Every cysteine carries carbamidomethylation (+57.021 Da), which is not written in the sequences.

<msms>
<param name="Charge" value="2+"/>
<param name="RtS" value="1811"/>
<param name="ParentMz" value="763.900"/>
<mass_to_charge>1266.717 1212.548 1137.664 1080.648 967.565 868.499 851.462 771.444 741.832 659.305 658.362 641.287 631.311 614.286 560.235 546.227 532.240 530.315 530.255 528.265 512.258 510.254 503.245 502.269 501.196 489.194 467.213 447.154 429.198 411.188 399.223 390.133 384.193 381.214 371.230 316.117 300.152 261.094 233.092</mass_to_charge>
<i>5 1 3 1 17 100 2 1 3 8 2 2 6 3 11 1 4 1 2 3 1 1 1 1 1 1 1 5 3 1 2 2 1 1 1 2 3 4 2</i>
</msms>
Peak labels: y5 at 658.362, y6 +L at 771.444, y7 +P at 868.499, y8 +V at 967.565, y9 +L at 1080.648, y10 +G at 1137.664, y11 +E at 1266.717, b2 +ME at 261.094, b3 +E at 390.133, b4 +G at 447.154, b5 +L at 560.235, b6 +V at 659.305, y7-NH3 at 851.462, b6-H2O at 641.287, a2 at 233.092, a5 at 532.240, a6 at 631.311, int(EGL) at 300.152, int(EGLV) at 399.223, int(EEGL) at 429.198
Proposed peptide: MEEGLVPLQQQVR
Est. probability: 99%
Theoretical neutral mass: 1525.7923 Da
Matched intensity: 86%
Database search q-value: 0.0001
Residues whose order the peaks leave open: M1-E2, Q9-R13

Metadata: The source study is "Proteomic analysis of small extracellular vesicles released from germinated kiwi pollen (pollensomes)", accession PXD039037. Sample source (organism): Actinidia chinensis. Proteolytic enzyme: trypsin. Instrument = TripleTOF 6600.